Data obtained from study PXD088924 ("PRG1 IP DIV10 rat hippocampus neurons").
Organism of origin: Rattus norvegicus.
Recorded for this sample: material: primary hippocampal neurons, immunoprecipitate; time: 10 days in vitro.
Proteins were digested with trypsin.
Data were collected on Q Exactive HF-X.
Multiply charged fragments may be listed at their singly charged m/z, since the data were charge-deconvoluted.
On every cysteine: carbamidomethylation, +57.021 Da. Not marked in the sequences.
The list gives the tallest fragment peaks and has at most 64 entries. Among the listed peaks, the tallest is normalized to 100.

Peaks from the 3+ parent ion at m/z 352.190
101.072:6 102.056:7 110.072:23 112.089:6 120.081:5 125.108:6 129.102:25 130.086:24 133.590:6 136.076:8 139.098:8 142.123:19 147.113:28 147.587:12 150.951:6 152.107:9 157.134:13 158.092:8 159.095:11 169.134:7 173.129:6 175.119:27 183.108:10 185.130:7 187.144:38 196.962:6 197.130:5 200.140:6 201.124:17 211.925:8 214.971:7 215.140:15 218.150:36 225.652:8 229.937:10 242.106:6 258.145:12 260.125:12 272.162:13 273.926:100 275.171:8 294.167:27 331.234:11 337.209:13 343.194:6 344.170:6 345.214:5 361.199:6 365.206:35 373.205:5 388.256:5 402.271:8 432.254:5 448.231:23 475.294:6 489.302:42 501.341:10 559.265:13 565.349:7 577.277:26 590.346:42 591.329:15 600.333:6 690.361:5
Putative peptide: RHALESWR, 0.99
Molecular formula: C46H71N17O12 | Matched intensity: 26% | Cleavages seen: 6 of 7 | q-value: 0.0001 | From protein: Nucleoporin 205 (Nup205, A0A8I5ZJ67) | Organism: Rattus norvegicus | Residues the ladder does not order: R1-H2
Identified fragments: 175.119 y1 | 361.199 y2 | 448.231 y3 | 577.277 y4 | 690.361 y5 | 294.167 b2 | 147.587 b2^2+ | 365.206 b3 | 183.108 b3^2+ | 158.092 y1-NH3 | 344.170 y2-NH3 | 559.265 y4-H2O | 337.209 a3 | 102.056 immonium E | 110.072 immonium H